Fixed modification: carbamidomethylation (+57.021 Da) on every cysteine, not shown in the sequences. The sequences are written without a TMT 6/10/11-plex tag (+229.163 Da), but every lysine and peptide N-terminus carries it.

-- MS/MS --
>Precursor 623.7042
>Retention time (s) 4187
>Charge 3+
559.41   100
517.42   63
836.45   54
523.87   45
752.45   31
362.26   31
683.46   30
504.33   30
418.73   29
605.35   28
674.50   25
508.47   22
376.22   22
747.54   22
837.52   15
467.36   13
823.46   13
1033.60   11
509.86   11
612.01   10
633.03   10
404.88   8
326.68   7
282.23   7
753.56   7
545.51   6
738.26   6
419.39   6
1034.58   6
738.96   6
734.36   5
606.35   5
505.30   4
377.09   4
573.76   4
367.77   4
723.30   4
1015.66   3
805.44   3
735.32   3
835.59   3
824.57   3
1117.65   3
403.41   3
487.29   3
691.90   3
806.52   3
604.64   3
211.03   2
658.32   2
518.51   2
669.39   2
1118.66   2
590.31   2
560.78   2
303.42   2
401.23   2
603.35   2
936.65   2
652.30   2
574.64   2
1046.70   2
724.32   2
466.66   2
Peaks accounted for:
326.68	b4++
362.26	b5++
376.22	y1
377.09	y1 isotope
418.73	b6++
467.36	b7++
487.29	y2-NH3
504.33	y2
508.47	y7-H2O++ or y12-H2O+++
517.42	y7++
523.87	b8++
559.41	b9++
573.76	y8++
605.35	y3
606.35	y3 isotope
633.03	b10++
652.30	b4
683.46	b11++
723.30	b5
724.32	b5 isotope
747.54	b12++
752.45	y4
753.56	y4 isotope
805.44	y5-H2O
823.46	y5
824.57	y5 isotope
836.45	b6
837.52	b6 isotope
1033.60	y7
1034.58	y7 isotope
1117.65	b9
1118.66	b9 isotope
Peptide: VGHEALPLAFTQK
Estimated confidence: 99%
Modifications: only the fixed ones | Chemical formula: C81[13C]8H143N19[15N]2O22 | Theoretical neutral mass: 1868.0926 Da | Matched intensity: 81% | Cleavage: one end was not made by the enzyme | Residues the ladder does not order: V1-E4

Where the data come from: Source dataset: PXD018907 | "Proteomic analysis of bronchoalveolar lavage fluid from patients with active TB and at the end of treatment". Source organism: Homo sapiens. The sample: material: bronchoalveolar lavage fluid supernatant; mixed groups: active TB pretreatment and end of treatment in one TMT set; extract: albumin and IgG depleted, C18 StageTip fractionated peptides; fraction: fraction 7. Proteins were cut into peptides with trypsin. Fragmentation was carried out by CID, with Orbitrap Fusion Lumos as the instrument. Low-resolution MS/MS; allow 0.5 m/z on fragment masses.